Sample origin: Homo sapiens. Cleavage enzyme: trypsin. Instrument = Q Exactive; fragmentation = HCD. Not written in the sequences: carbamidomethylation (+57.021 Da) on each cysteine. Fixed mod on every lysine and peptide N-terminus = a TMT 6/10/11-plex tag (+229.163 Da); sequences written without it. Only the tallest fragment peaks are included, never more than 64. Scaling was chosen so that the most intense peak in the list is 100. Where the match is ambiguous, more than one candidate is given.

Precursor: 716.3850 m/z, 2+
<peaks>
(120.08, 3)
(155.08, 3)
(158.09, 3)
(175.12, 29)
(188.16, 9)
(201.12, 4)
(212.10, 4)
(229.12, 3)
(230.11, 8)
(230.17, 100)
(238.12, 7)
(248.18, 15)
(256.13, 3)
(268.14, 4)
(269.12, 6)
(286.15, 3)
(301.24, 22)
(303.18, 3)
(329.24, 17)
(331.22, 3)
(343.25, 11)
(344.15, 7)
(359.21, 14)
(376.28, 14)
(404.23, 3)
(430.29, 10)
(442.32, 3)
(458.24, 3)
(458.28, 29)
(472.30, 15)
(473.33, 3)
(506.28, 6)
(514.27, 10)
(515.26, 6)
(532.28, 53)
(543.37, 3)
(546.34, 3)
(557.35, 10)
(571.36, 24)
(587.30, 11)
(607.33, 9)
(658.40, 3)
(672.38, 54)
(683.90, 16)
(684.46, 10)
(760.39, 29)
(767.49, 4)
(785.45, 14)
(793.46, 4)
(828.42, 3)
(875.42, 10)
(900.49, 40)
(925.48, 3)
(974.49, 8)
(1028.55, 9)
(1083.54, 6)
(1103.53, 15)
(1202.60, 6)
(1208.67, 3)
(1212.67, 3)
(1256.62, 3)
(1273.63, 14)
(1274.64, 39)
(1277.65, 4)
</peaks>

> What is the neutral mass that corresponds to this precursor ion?
1430.755 Da; that is (m/z − 1.00728) times 2.

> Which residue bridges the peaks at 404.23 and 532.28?
Delta = 128.05; match: glutamine (Q) (residue mass 128.06).

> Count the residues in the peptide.
The peptide is 10 residues long.

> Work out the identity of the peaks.
tag ion 230.17
b4 672.38
y4 532.28
b6 900.49
y1 175.12
b2 458.28
y6 760.39
a1 301.24
b1 329.24
y9 1103.53
y4-H2O 514.27
b3 557.35
y7 875.42
a2 430.29
b7 1028.55
int. QT 230.11
y8 974.49
int. EVD 344.15
y4-NH3 515.26
int. EV-CO 201.12
int. QT-H2O 212.10
y1-NH3 158.09
y2-NH3 286.15
y3 404.23
int. EV 229.12
y2 303.18

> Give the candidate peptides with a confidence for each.
* VEVDLDQTQR 0.99